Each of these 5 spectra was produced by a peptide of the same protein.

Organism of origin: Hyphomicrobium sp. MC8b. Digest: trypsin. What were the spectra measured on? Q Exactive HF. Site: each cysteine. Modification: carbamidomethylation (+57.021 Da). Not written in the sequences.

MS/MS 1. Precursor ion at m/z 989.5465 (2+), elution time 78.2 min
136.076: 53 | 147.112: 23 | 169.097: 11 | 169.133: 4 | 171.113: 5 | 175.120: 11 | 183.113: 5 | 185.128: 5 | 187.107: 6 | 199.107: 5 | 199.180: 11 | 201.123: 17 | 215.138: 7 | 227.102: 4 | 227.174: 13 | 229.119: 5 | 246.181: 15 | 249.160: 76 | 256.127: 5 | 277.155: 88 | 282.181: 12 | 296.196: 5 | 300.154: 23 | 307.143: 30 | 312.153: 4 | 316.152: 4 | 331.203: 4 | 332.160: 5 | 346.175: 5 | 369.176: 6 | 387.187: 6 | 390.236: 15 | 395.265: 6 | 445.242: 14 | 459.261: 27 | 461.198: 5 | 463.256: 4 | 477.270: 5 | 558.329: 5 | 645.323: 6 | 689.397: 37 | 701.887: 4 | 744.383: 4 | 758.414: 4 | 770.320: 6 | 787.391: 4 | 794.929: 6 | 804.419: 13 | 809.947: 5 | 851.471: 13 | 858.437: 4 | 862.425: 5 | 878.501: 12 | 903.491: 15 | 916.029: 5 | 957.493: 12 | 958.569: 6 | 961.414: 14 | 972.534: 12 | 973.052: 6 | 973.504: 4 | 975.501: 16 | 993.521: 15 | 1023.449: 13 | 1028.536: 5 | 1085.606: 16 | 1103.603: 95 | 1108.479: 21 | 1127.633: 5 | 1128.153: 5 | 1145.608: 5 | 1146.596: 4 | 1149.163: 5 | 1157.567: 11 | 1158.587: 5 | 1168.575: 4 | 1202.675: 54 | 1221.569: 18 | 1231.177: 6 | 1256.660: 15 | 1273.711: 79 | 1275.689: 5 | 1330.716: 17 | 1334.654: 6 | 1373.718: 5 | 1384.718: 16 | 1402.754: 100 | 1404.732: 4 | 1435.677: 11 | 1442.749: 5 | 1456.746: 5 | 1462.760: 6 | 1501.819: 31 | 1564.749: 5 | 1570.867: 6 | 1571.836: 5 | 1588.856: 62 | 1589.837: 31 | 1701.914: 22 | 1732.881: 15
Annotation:
147.112 → y1
246.181 → y2
689.397 → y6
804.419 → y7
903.491 → y8
1103.603 → y10
1202.675 → y11
1273.711 → y12
1402.754 → y13
701.887 → y13²⁺
1501.819 → y14
1588.856 → y15
794.929 → y15²⁺
851.471 → y16²⁺
277.155 → b2
390.236 → b3
477.270 → b4
787.391 → y7-NH3
973.504 → y9-NH3
1571.836 → y15-NH3
459.261 → b4-H2O
558.329 → b5-H2O
758.414 → b7-H2O
858.437 → b16-NH3²⁺
249.160 → a2
169.097 → internal SV-H2O
171.113 → internal AV
183.113 → internal LS-H2O
187.107 → internal SV
199.180 → internal LL-CO
201.123 → internal LS
227.174 → internal LL
229.119 → internal VE
300.154 → internal VEA
316.152 → internal SVE
387.187 → internal SVEA
136.076 → immonium Y
Proposed peptide: YLLSVEAVLSVDRGTEVK
Match confidence: very strong
Runners-up: none found

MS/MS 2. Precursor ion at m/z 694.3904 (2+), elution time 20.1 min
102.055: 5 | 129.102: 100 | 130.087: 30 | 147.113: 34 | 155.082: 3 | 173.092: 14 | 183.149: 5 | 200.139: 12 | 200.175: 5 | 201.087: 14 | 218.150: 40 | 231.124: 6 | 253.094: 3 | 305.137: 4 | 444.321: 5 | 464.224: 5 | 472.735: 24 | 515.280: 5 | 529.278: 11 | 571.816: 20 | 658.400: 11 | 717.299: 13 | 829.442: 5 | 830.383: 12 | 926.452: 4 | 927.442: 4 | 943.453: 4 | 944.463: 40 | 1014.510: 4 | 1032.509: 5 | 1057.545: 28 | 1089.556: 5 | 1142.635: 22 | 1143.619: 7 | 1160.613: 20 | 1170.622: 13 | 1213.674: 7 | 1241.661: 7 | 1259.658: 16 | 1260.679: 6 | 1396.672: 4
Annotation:
147.113 → y1
218.150 → y2
444.321 → y4
1089.556 → y9
1160.613 → y10
1259.658 → y11
829.442 → b7
944.463 → b8
472.735 → b8²⁺
1057.545 → b9
529.278 → b9²⁺
1170.622 → b10
1241.661 → b11
129.102 → y1-H2O
130.087 → y1-NH3
200.139 → y2-H2O
926.452 → b8-H2O
927.442 → b8-NH3
464.224 → b8-NH3²⁺
200.175 → a2
1142.635 → a10
1213.674 → a11
Proposed peptide: KVAMQRDDLIAK
Match confidence: very strong
Runners-up: none found

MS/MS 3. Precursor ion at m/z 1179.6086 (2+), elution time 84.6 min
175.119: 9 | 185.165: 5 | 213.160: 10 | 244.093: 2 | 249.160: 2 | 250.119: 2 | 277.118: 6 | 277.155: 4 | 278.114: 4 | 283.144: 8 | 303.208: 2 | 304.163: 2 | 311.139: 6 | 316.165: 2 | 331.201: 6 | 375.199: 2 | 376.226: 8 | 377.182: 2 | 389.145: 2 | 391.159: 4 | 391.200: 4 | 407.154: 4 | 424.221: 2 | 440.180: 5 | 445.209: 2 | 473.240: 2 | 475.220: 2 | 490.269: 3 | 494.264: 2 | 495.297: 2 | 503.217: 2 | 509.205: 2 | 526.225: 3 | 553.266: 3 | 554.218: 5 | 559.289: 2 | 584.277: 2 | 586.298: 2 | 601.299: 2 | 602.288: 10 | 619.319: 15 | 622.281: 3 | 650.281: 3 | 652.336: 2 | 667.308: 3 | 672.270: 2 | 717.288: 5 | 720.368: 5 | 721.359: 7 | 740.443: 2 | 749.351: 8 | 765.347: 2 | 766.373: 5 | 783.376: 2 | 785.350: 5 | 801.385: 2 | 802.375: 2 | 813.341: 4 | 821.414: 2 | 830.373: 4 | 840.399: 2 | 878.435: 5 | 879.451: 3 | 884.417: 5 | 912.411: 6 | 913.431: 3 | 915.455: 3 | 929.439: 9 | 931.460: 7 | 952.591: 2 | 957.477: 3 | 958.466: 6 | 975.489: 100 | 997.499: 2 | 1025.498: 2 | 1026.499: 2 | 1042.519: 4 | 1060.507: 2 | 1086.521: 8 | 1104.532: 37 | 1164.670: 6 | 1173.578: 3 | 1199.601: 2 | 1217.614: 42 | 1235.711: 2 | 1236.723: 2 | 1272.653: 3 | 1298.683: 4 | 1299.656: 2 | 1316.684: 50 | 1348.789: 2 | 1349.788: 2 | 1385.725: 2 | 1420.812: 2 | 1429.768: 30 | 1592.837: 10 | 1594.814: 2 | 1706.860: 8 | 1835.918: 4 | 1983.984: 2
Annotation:
175.119 → y1
304.163 → y2
375.199 → y3
619.319 → y5
720.368 → y6
821.414 → y7
878.435 → y8
975.489 → y9
1104.532 → y10
1217.614 → y11
1316.684 → y12
1429.768 → y13
1592.837 → y14
1706.860 → y15
1835.918 → y16
213.160 → b2
376.226 → b3
652.336 → b5
766.373 → b6
929.439 → b7
1042.519 → b8
602.288 → y5-NH3
957.477 → y9-H2O
958.466 → y9-NH3
1086.521 → y10-H2O
1199.601 → y11-H2O
1298.683 → y12-H2O
1299.656 → y12-NH3
749.351 → b6-NH3
912.411 → b7-NH3
1025.498 → b8-NH3
185.165 → a2
244.093 → internal EN
249.160 → internal LY-CO
250.119 → internal NY-CO
277.118 → internal FE
277.155 → internal LY
278.114 → internal NY
283.144 → internal YF-CO
311.139 → internal YF
316.165 → internal PFA
389.145 → internal ENY-H2O
391.159 → internal FEN
391.200 → internal NYI
407.154 → internal ENY
424.221 → internal LYF
440.180 → internal YFE
445.209 → internal PFAE
490.269 → internal NYIV
553.266 → internal LYFE
601.299 → internal PGTTPF
1026.499 → b8-NH3 M+1
Proposed peptide: VLYFENYIVIEPGTTPFAER
Match confidence: very strong
Runners-up: none found

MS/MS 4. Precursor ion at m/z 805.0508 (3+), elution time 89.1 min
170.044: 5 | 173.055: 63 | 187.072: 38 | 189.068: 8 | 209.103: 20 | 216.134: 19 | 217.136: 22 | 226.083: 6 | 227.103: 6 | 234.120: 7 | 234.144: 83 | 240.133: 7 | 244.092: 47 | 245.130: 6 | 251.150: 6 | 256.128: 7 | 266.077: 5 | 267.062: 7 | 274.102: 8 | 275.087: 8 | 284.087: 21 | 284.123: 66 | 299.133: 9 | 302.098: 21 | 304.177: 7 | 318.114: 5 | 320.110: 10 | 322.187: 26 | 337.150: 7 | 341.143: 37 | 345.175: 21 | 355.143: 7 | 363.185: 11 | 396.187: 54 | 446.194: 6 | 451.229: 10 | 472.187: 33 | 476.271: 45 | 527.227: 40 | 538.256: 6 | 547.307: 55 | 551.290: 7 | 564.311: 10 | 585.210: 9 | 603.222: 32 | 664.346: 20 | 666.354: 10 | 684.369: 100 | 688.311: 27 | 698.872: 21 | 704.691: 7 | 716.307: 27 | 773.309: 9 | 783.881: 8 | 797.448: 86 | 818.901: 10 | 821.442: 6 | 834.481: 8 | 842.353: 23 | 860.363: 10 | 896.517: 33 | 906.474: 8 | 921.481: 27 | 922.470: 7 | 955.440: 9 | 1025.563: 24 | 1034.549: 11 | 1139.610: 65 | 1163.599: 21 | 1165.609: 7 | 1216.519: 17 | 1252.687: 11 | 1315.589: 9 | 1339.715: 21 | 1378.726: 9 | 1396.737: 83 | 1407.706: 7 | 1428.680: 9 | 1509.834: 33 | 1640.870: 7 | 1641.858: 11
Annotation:
234.144 → y2
363.185 → y3
476.271 → y4
547.307 → y5
684.369 → y6
797.448 → y7
896.517 → y8
1025.563 → y9
1139.610 → y10
1252.687 → y11
1339.715 → y12
1396.737 → y13
698.872 → y13²⁺
1509.834 → y14
1640.870 → y15
173.055 → b2
302.098 → b3
585.210 → b6
216.134 → y2-H2O
345.175 → y3-H2O
666.354 → y6-H2O
1378.726 → y13-H2O
284.087 → b3-H2O
274.102 → a3
187.072 → internal GE
189.068 → internal GM
209.103 → internal HA
217.136 → internal ML-CO
226.083 → internal NE-H2O
227.103 → internal EP
244.092 → internal NE
245.130 → internal ML
251.150 → internal LH
284.123 → internal GEP
318.114 → internal EGM
320.110 → internal GMM
322.187 → internal LHA
341.143 → internal GEPG
451.229 → internal HALE
472.187 → internal PGEGM
603.222 → internal PGEGMM
Proposed peptide: DGEPGEGMMLGSINEVLHALESK
Match confidence: very strong
Runners-up: none found

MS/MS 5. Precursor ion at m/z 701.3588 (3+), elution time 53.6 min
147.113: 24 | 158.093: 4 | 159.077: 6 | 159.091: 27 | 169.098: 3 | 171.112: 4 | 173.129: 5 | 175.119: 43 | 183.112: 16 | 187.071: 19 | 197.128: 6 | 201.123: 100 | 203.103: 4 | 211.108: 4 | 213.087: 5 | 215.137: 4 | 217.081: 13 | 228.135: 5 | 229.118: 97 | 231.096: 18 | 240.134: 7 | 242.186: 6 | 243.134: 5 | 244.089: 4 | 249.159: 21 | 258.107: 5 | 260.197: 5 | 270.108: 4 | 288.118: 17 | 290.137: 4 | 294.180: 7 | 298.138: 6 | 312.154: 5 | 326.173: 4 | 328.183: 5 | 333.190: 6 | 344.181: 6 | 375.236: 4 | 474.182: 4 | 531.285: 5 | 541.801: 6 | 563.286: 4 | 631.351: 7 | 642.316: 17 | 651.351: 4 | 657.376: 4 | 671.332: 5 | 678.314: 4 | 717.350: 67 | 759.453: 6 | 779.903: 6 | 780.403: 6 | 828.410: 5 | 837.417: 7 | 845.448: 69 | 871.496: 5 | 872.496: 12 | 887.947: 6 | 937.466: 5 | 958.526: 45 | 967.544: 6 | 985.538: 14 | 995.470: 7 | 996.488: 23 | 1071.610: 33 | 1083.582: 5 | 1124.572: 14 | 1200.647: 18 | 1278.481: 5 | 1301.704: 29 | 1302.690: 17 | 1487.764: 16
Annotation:
175.119 → y1
531.285 → y4
717.350 → y6
845.448 → y7
958.526 → y8
1071.610 → y9
1200.647 → y10
1301.704 → y11
651.351 → y11²⁺
1487.764 → y13
779.903 → y14²⁺
837.417 → y15²⁺
887.947 → y16²⁺
937.466 → y17²⁺
229.118 → b2
328.183 → b3
158.093 → y1-NH3
642.316 → y5-H2O
828.410 → y7-NH3
211.108 → b2-H2O
201.123 → a2
159.077 → internal DA-CO
187.071 → internal DA
203.103 → internal ET-CO
213.087 → internal ET-H2O
215.137 → internal EL-CO
217.081 → internal TD
231.096 → internal ET
242.186 → internal IK
243.134 → internal EL
258.107 → internal EQ
270.108 → internal TDA-H2O
288.118 → internal TDA
344.181 → internal TEL
780.403 → y14²⁺ M+1
Proposed peptide: VEVTDAGETELIKGEQLDR
Match confidence: very strong
Runners-up: none found

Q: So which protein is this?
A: DNA-directed RNA polymerase subunit beta' (rpoC, A0A1I7ND08, Hyphomicrobium facile).

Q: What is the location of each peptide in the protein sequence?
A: VLYFENYIVIEPGTTPFAER (138-157), DGEPGEGMMLGSINEVLHALESK (519-541), YLLSVEAVLSVDRGTEVK (1092-1109), VEVTDAGETELIKGEQLDR (1258-1276), KVAMQRDDLIAK (1364-1375).

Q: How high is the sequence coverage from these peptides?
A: They cover 7% of the protein, 92 of its 1406 residues.